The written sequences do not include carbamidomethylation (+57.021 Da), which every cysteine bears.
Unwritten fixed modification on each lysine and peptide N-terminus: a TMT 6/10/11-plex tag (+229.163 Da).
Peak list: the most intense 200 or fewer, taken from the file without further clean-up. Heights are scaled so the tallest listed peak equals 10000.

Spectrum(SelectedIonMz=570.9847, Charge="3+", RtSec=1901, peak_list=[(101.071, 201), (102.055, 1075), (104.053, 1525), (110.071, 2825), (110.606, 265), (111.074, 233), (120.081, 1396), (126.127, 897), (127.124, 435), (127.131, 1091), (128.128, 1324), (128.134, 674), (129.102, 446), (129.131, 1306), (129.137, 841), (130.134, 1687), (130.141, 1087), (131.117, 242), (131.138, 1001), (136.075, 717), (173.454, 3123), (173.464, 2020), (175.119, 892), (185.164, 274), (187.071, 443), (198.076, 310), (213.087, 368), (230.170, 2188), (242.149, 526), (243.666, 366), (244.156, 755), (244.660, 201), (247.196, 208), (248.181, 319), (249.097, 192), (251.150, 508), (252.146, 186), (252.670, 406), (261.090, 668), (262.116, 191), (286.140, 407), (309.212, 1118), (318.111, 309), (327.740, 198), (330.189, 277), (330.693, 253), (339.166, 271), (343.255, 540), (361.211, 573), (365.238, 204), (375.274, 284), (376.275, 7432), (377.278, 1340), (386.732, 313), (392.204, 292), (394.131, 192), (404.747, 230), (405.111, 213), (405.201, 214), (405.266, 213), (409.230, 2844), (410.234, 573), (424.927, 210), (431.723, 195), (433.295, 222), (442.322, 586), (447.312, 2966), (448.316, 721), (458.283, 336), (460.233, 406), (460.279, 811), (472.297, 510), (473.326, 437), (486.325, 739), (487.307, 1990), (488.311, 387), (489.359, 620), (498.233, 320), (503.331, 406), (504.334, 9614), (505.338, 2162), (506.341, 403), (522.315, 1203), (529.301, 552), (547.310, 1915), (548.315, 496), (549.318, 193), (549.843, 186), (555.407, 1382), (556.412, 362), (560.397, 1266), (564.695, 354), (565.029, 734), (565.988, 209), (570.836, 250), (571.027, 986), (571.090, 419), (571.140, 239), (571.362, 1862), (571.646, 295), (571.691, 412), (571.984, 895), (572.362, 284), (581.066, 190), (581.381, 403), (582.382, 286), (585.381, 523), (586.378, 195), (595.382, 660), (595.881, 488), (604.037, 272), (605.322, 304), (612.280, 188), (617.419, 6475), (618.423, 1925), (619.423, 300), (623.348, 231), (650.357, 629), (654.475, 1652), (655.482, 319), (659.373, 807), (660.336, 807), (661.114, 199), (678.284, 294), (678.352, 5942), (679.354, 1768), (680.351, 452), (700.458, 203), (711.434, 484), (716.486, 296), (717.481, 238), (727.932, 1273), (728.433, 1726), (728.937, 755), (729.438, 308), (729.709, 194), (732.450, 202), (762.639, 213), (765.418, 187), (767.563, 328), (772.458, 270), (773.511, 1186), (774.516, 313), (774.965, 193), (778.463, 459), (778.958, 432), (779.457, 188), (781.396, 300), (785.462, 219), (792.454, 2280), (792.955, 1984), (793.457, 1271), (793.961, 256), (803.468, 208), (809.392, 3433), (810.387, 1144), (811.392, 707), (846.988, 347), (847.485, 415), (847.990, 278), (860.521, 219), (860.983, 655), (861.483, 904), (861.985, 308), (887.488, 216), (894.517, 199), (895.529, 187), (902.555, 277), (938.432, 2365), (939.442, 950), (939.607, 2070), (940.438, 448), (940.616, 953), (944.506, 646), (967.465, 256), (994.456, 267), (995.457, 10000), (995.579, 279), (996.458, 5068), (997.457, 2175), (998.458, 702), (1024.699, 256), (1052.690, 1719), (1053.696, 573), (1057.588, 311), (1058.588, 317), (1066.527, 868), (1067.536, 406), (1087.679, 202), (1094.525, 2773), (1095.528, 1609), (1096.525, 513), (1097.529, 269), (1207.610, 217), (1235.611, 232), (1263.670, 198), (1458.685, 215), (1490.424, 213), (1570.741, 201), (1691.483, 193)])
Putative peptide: MVSMMEGVIQK
Match probability: 0.99
Formula: C68[13C]8H133N15[15N]2O20S3
Theoretical neutral mass: 1709.9284 Da
Mass error: +2.3 ppm
Backbone bonds with an ion: 10 of 10
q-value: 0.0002
Source protein: Afadin (AFDN, P55196)
Species: Homo sapiens
Measured neutral mass: 1709.932 Da
Order not fixed by the main ion series: none
Identified fragments: 376.275 y1; 504.334 y2; 252.670 y2++; 617.419 y3; 309.212 y3++; 716.486 y4; 773.511 y5; 902.555 y6; 361.211 b1; 460.279 b2; 547.310 b3; 678.352 b4; 809.392 b5; 938.432 b6; 995.457 b7; 1094.525 b8; 1207.610 b9; 486.325 y2-H2O; 487.307 y2-NH3; 244.156 y2-NH3++; 529.301 b3-H2O; 660.336 b4-H2O; 650.357 a4; 781.396 a5; 967.465 a7; 1066.527 a8; 187.071 EG internal; 242.149 IQ internal; 261.090 ME internal; 286.140 EGV internal; 318.111 MEG internal; 101.071 imm Q; 102.055 imm E; 104.053 imm M; 230.170 cleaved tag; 126.127 reporter ion; 127.124 reporter ion; 127.131 reporter ion; 128.128 reporter ion; 128.134 reporter ion; 129.131 reporter ion; 129.137 reporter ion; 130.134 reporter ion; 130.141 reporter ion; 131.138 reporter ion; 244.660 y2-NH3++ isotope; 377.278 y1 isotope; 488.311 y2-NH3 isotope; 505.338 y2 isotope; 506.341 y2 2nd isotope; 548.315 b3 isotope; 549.318 b3 2nd isotope; 618.423 y3 isotope; 619.423 y3 2nd isotope; 679.354 b4 isotope; 774.516 y5 isotope; 939.442 b6 isotope; 940.438 b6 2nd isotope; 996.458 b7 isotope; 997.457 b7 2nd isotope; 998.458 b7 3rd isotope; 1067.536 a8 isotope; 1095.528 b8 isotope; 1096.525 b8 2nd isotope; 1097.529 b8 3rd isotope

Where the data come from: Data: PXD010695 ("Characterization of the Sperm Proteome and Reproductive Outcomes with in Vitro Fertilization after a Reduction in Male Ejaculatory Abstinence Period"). Organism: Homo sapiens. Conditions of this sample: material: sperm from semen; clinical group: normal. Enzyme used for proteolysis: trypsin. Fragmentation was carried out by HCD, with Orbitrap Fusion as the instrument.